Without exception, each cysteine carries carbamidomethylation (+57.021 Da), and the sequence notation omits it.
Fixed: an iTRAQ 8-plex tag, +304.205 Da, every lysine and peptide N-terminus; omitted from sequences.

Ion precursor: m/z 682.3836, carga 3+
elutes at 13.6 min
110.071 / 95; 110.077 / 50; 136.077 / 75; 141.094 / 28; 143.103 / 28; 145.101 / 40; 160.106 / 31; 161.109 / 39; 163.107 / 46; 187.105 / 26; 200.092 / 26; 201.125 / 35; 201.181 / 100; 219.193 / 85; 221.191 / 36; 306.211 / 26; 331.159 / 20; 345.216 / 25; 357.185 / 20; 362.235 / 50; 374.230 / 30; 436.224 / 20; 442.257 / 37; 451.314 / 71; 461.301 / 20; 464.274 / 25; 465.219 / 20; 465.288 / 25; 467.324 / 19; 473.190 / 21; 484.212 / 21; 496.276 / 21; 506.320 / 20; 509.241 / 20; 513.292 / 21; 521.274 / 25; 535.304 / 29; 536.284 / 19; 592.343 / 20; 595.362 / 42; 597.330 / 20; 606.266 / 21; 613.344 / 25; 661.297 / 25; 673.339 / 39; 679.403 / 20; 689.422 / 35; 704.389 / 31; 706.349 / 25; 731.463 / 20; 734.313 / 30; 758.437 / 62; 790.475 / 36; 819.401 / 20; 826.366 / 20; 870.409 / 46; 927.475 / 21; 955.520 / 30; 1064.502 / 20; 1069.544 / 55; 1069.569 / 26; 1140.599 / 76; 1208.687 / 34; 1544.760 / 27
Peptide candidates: {"RLDEHNAILEVK": "confident"}
Theoretical neutral mass: 2044.1890 Da; Intensity explained: 20%; Bonds covered: 7 of 11; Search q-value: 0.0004; Observed mass: 2044.129 Da; Residues whose order the peaks leave open: L2-D3, E4-H5, E10-V11
Ions assigned: imm. H (110.071), b3 2+ (345.216), y1 (451.314), b1 (461.301), b6 2+ (535.304), y3 (679.403), b3 (689.422), b5 (955.520), b6 (1069.569), b7 (1140.599)

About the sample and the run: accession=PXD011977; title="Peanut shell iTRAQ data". Taxonomy: Arachis hypogaea. The sample: run type: fraction series; material: shell; extract: high-pH reversed-phase peptide fraction; itraq channels: mixed treatment conditions. Cleavage enzyme: trypsin. Measurements were performed with TripleTOF 5600 as the instrument.